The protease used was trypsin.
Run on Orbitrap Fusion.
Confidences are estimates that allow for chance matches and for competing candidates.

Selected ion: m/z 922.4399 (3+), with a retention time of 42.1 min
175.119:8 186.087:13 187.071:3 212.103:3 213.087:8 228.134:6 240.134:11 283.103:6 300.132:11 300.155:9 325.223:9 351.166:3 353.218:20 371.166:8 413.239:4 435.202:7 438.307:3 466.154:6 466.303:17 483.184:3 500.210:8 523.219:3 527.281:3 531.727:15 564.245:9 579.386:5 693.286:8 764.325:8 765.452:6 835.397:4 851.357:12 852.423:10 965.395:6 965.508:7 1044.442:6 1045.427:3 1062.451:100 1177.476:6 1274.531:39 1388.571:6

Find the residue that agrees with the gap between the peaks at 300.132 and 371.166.
Between the peaks lies a gap of 71.034, matching alanine (A), for which the residue mass is 71.037.

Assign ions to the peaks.
  175.119 y1
  186.087 b2
  187.071 int GE
  212.103 int NP
  213.087 int PD
  228.134 int LN
  240.134 int PAA
  283.103 b3-NH3
  300.132 b3
  300.155 int IGE
  353.218 int PAAL
  371.166 b4
  413.239 int IIGE
  435.202 y3
  466.303 int PAALI
  483.184 b5-NH3
  500.210 b5
  523.219 y9-NH3^2
  531.727 y9^2
  564.245 y4
  579.386 int PAALII
  693.286 y5
  764.325 y6
  835.397 b9-NH3
  851.357 y7
  852.423 b9
  965.395 y8
  965.508 b10
  1044.442 y9-H2O
  1045.427 y9-NH3
  1062.451 y9
  1177.476 y10
  1274.531 y11
  1388.571 y12

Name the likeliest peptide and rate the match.
ANNAEPAALIIGELNPDPNSAEEMER
Confidence: near certain

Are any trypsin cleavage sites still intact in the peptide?
No missed cleavages.

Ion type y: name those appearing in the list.
y1, y3, y4, y5, y6, y7, y8, y9, y10, y11 and y12.

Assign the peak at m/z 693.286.
The peak at m/z 693.286 comes from y5, that is, the last 5 residues (EEMER), charge 1+.

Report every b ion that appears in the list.
b2, b3, b4, b5, b9 and b10.